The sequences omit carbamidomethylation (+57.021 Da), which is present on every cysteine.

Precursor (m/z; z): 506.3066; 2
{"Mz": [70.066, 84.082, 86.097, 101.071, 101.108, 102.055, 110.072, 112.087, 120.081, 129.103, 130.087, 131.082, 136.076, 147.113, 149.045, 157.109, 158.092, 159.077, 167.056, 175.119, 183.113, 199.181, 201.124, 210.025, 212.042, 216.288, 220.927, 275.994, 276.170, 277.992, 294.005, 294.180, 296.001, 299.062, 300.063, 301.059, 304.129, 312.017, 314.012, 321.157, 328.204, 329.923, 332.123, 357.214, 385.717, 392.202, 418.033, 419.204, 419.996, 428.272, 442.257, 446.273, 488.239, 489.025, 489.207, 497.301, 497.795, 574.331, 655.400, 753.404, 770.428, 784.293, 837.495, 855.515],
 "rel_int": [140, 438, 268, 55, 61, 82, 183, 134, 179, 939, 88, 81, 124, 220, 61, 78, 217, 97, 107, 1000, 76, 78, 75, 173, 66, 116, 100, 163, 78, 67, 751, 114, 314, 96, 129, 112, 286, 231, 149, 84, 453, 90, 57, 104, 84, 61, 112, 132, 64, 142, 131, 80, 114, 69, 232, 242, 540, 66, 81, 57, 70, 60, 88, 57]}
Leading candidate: KLDNLPRR
ID confidence: 95%
Alternative assignments: none
Intensity explained: 39%
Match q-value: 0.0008
Source protein: Ribosomal protein L35, isoform CRA_b (Esi_0026_0025, D8LJI2)
Location: 110-117
Observed mass: 1010.599 Da
What each peak is: y1 175.119, y3 428.272, y5 655.400, y5++ 328.204, y6 770.428, y6++ 385.717, y7++ 442.257, b3 357.214, b7 837.495, y1-H2O 157.109, y1-NH3 158.092, y6-NH3 753.404, a1 101.108, p-H2O++ 497.301, p-NH3++ 497.795, imm P 70.066, imm K-NH3 84.082, imm L/I 86.097, imm R-NH3 112.087

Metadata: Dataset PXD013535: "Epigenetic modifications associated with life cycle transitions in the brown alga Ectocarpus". This sample is of Ectocarpus siliculosus origin. The proteins were cleaved with trypsin. Acquired on Q Exactive HF-X with HCD.